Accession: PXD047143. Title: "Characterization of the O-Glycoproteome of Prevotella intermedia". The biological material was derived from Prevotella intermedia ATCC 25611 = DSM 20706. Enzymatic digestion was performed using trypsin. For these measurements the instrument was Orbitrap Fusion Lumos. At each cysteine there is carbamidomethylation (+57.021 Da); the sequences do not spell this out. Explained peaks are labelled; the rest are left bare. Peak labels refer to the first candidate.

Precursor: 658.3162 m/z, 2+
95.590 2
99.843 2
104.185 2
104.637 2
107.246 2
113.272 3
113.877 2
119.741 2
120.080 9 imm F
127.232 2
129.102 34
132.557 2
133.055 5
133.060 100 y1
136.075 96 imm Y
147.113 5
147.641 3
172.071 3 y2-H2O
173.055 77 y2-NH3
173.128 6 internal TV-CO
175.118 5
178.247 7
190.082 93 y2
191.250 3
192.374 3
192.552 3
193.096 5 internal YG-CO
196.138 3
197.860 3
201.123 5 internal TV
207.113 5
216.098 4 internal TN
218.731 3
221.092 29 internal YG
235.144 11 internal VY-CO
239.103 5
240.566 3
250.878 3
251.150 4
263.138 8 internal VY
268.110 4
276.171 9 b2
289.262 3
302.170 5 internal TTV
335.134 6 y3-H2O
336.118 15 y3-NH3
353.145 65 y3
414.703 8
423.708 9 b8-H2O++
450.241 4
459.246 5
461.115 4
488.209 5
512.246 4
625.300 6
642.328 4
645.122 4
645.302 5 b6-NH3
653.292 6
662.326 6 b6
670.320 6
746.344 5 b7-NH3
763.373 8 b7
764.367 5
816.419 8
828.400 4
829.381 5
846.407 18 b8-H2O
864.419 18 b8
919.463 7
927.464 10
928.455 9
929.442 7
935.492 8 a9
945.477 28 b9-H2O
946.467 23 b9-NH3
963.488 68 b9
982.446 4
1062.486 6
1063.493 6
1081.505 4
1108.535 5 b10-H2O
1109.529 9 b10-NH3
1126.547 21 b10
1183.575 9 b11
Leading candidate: FKGTNNTTVYGN (0.98)
Modifications: none | Cleavage: one end was not made by the enzyme